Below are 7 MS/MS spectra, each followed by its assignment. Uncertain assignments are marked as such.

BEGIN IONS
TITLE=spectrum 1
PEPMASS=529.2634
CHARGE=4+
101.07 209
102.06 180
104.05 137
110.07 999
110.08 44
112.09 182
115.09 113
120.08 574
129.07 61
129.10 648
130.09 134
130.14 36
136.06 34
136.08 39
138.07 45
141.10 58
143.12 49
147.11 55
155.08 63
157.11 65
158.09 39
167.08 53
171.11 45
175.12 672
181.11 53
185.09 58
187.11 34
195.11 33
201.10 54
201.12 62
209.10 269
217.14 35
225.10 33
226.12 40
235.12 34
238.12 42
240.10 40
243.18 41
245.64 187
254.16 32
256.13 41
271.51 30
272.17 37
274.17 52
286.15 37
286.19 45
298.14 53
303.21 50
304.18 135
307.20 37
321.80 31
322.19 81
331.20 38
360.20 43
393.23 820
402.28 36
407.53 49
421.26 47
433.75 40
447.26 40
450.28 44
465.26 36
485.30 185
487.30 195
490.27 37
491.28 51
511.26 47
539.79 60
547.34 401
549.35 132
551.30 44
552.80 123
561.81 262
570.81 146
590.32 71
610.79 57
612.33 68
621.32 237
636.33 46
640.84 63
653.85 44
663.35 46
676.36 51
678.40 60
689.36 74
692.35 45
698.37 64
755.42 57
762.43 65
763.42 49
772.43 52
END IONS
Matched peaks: 104.05 [immonium M] | 110.07 [immonium H] | 112.09 [immonium R-NH3] | 157.11 [y(1)-H2O] | 158.09 [y(1)-NH3] | 167.08 [int. SP-H2O] | 175.12 [y(1)] | 181.11 [a(2)] | 185.09 [int. SP] | 209.10 [b(2)] | 245.64 [b(5)^2] | 286.19 [y(2)-NH3] | 303.21 [y(2)] | 304.18 [b(3)-H2O] | 322.19 [b(3)] | 393.23 [b(4)] | 487.30 [y(4)] | 561.81 [y(10)-H2O^2] | 570.81 [y(10)^2] | 612.33 [y(11)-H3PO4^2] | 621.32 [b(6)] | 692.35 [b(7)] | 698.37 [y(13)-H3PO4^2] | 772.43 [y(7)]
Call: HALAPMATT[+79.9663]PDRPTSPSKR
Assignment confidence: 0.90
Close rivals: HALAPMATTPDRPTS[+79.9663]PSKR 0.05
The fragments leave the site open.

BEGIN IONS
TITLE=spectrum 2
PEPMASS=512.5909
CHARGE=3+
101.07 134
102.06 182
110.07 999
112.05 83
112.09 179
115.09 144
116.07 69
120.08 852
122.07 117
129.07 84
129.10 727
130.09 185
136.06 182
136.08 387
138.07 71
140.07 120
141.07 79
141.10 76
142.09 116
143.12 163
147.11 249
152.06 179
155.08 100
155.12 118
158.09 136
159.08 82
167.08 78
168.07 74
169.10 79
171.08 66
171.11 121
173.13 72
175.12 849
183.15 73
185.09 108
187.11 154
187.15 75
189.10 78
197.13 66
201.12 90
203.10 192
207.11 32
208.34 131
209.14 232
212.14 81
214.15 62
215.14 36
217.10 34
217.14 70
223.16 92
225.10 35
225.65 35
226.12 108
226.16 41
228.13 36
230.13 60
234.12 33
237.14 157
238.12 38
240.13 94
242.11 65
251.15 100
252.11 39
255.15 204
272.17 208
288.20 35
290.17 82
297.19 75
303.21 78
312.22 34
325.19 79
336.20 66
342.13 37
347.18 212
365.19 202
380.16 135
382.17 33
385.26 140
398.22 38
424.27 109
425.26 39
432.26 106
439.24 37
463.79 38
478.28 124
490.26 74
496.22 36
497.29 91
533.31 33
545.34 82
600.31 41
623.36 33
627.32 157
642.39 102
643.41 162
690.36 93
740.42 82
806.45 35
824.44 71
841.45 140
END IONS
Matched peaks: 101.07 [immonium Q] | 102.06 [immonium E] | 110.07 [immonium H] | 112.09 [immonium R-NH3] | 129.10 [y(1)-H2O] | 130.09 [y(1)-NH3] | 147.11 [y(1)] | 209.14 [a(2)] | 237.14 [b(2)] | 290.17 [b(5)^2] | 303.21 [y(2)] | 347.18 [b(3)-H2O] | 365.19 [b(3)] | 432.26 [y(3)] | 478.28 [b(4)] | 496.22 [b(9)^2] | 545.34 [y(4)]
Call: HVQITS[+79.9663]SGTLERK
Assignment confidence: 0.40
Close rivals: HVQIT[+79.9663]SSGTLERK 0.35; HVQITSS[+79.9663]GTLERK 0.20
The fragments leave the site open.

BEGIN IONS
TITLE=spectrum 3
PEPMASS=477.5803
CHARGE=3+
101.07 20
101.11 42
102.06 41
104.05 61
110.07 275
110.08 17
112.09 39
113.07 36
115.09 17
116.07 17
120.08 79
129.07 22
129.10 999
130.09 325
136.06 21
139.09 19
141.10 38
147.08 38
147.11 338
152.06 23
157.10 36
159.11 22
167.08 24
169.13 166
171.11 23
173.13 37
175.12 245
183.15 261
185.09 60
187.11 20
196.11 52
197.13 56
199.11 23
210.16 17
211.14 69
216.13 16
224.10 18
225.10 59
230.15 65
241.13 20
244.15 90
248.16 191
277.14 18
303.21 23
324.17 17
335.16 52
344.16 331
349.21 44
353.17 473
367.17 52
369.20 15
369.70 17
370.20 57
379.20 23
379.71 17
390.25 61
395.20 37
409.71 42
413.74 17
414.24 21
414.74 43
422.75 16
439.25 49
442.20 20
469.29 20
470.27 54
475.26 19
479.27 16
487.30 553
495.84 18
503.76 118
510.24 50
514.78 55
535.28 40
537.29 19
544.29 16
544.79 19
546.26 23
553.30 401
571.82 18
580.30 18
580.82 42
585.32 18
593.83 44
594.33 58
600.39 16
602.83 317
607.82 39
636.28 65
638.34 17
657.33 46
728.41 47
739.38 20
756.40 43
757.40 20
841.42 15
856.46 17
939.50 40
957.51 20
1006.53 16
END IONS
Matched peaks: 101.11 [a(1)] | 102.06 [immonium E] | 112.09 [immonium R-NH3] | 116.07 [y(2)-NH3^2] | 129.10 [y(1)-H2O] | 130.09 [y(1)-NH3] | 147.11 [y(1)] | 210.16 [b(2)-H2O] | 211.14 [b(2)-NH3] | 230.15 [y(2)-H2O] | 248.16 [y(2)] | 324.17 [b(5)-NH3^2] | 349.21 [y(3)] | 503.76 [y(9)-H3PO4^2] | 537.29 [y(5)] | 553.30 [y(10)-H3PO4^2] | 593.83 [b(11)-H3PO4^2] | 594.33 [b(11)-H3PO4^2 M+1] | 602.83 [y(11)-H3PO4^2] | 638.34 [y(6)]
Call: KVVT[+79.9663]RETSTTTK
Assignment confidence: 0.65
Close rivals: KVVTRET[+79.9663]STTTK 0.30
The fragments leave the site open.

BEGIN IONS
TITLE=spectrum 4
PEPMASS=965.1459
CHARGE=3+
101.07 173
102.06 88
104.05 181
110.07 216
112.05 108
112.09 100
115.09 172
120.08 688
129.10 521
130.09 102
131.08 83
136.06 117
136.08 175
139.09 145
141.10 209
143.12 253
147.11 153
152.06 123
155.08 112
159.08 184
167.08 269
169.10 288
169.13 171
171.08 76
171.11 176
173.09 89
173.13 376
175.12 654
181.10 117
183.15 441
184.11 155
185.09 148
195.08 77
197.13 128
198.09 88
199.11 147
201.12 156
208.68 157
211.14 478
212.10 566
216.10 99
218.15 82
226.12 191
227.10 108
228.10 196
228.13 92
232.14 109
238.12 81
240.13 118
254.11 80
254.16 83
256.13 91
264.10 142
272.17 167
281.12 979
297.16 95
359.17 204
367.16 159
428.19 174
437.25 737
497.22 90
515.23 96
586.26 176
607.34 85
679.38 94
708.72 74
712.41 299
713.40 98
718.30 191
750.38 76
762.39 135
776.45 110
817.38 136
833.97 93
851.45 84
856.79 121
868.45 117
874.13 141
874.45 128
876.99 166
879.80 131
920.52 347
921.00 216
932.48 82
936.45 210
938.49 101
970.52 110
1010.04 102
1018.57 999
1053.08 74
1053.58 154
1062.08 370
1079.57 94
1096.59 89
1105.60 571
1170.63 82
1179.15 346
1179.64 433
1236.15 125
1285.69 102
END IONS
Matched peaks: 112.09 [immonium R-NH3] | 120.08 [immonium F] | 131.08 [a(2)] | 136.08 [immonium Y] | 159.08 [b(2)] | 175.12 [y(1)] | 228.10 [b(3)-H3PO4] | 359.17 [int. PNF] | 437.25 [y(3)] | 586.26 [b(6)-H3PO4] | 607.34 [y(10)^2] | 712.41 [y(12)^2] | 750.38 [y(6)] | 776.45 [y(13)^2] | 856.79 [y(23)^3] | 876.99 [y(15)^2] | 920.52 [y(16)^2] | 932.48 [precursor-H3PO4^3] | 1010.04 [y(18)-NH3^2] | 1018.57 [y(18)^2] | 1053.08 [y(19)-H2O^2] | 1053.58 [y(19)-NH3^2] | 1062.08 [y(19)^2] | 1096.59 [y(20)-H2O^2] | 1105.60 [y(20)^2] | 1170.63 [y(21)-NH3^2] | 1179.15 [y(21)^2] | 1236.15 [y(22)^2]
Call: SAS[+79.9663]PNFSSPVSSNKPLPLPRPTDVYR
Assignment confidence: 0.95

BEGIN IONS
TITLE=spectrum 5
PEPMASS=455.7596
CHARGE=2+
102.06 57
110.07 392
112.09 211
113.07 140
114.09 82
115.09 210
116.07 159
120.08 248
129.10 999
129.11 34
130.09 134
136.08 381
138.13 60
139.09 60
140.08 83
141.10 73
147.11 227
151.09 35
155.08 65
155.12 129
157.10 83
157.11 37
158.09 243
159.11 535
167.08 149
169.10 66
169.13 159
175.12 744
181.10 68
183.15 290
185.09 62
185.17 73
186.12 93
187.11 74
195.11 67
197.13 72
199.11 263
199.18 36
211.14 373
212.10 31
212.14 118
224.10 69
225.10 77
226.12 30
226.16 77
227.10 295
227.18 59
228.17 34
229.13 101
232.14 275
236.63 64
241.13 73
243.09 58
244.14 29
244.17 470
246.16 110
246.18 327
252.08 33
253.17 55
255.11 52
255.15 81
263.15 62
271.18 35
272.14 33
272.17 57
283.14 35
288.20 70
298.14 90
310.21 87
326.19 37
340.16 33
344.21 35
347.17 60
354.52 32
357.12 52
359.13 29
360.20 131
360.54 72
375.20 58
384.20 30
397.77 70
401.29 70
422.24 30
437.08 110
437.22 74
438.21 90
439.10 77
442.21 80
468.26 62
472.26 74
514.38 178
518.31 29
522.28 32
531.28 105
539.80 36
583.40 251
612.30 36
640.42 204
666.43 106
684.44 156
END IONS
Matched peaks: 112.09 [immonium R-NH3] | 129.11 [immonium R] | 157.11 [y(1)-H2O] | 158.09 [y(1)-NH3] | 175.12 [y(1)] | 212.14 [b(2)-H2O] | 271.18 [y(2)-NH3] | 288.20 [y(2)] | 401.29 [y(3)] | 514.38 [y(4)] | 583.40 [y(5)-H3PO4] | 684.44 [y(6)-H3PO4]
Call: KTS[+79.9663]LLLR
Assignment confidence: 0.65
Close rivals: KT[+79.9663]SLLLR 0.25
The fragments leave the site open.

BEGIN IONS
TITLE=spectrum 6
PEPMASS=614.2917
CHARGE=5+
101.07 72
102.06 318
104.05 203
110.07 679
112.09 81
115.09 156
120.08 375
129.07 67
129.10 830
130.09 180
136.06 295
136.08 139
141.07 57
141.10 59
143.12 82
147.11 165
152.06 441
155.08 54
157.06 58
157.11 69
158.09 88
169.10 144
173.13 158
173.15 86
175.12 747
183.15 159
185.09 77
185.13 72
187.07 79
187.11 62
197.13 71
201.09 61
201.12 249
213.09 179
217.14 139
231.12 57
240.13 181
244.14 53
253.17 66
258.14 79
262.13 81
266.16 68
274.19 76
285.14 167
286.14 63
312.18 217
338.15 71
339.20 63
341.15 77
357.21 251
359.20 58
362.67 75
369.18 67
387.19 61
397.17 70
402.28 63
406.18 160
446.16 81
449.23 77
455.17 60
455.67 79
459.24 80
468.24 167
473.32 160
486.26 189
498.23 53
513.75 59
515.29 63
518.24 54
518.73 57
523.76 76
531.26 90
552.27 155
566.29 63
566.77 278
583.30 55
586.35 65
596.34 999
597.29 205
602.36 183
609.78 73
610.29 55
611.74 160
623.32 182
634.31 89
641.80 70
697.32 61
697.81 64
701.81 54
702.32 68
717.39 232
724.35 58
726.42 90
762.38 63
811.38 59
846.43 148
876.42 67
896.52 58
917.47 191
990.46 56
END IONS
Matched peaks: 101.07 [immonium Q] | 104.05 [immonium M] | 110.07 [immonium H] | 112.09 [immonium R-NH3] | 157.11 [y(1)-H2O] | 158.09 [y(1)-NH3] | 175.12 [y(1)] | 244.14 [b(2)] | 312.18 [y(2)] | 341.15 [int. PDQ] | 449.23 [y(3)] | 518.24 [b(9)-H2O^2] | 518.73 [b(9)-NH3^2] | 531.26 [y(9)^2] | 566.77 [y(10)^2] | 623.32 [y(11)^2] | 634.31 [y(5)] | 697.32 [b(12)^2] | 724.35 [y(13)^2] | 762.38 [y(6)] | 876.42 [y(7)] | 990.46 [y(8)]
Call: RSS[+79.9663]KIADNTPDQLNAMIAANNQNAHHR
Assignment confidence: 0.45
Close rivals: RSSKIADNT[+79.9663]PDQLNAMIAANNQNAHHR 0.45; RS[+79.9663]SKIADNTPDQLNAMIAANNQNAHHR 0.10
The fragments leave the site open.

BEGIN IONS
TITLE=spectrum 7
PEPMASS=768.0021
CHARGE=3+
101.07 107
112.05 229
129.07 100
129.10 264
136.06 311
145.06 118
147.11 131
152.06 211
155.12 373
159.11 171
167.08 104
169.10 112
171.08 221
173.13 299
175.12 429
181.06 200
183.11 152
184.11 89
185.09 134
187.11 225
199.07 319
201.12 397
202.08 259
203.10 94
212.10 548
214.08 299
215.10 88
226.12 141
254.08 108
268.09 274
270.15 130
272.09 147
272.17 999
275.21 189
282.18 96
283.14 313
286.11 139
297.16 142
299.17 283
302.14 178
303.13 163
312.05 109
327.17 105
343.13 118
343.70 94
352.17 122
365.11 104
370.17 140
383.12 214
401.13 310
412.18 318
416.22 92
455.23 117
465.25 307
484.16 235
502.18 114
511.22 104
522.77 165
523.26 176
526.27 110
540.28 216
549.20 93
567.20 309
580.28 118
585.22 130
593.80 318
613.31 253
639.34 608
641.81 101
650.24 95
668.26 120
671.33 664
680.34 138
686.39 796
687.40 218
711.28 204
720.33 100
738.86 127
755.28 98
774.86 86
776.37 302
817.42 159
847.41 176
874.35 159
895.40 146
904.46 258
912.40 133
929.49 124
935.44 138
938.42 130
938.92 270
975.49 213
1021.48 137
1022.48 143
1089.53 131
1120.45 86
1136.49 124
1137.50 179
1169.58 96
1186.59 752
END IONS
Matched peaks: 101.07 [immonium Q] | 129.10 [y(1)-H2O] | 147.11 [y(1)] | 187.11 [y(3)-NH3^2] | 199.07 [b(2)-H3PO4] | 275.21 [y(2)] | 283.14 [int. PNA] | 286.11 [b(3)-H3PO4] | 297.16 [int. PAQ] | 303.13 [int. TSN] | 343.70 [y(6)^2] | 370.17 [int. PNAS] | 401.13 [b(4)-H3PO4] | 412.18 [int. PAQD] | 416.22 [int. TSNI] | 502.18 [b(5)-H3PO4] | 540.28 [int. PAQDK] | 593.80 [y(11)^2] | 686.39 [y(6)] | 817.42 [y(7)] | 904.46 [y(8)] | 975.49 [y(9)] | 1089.53 [y(10)] | 1186.59 [y(11)]
Call: [+42.0106]-SS[+79.9663]SDTTTSNIPNASMPAQDKK
Assignment confidence: 0.35
Close rivals: [+42.0106]-S[+79.9663]SSDTTTSNIPNASMPAQDKK 0.35; [+42.0106]-SSS[+79.9663]DTTTSNIPNASMPAQDKK 0.15
The fragments leave the site open.

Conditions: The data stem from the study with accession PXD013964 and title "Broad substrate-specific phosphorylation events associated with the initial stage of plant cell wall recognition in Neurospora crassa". The sample derives from Neurospora crassa. Conditions of this sample: strain: FGSC 2489; genotype: wild type; medium: Vogel's salts, pre-grown on 2% sucrose; treatment: D-galacturonic acid + L-rhamnose; dose: 1 mM each; time: 2 minute; extract: IMAC phosphopeptide enrichment. The enzyme used for digestion was trypsin. Instrument: Q Exactive.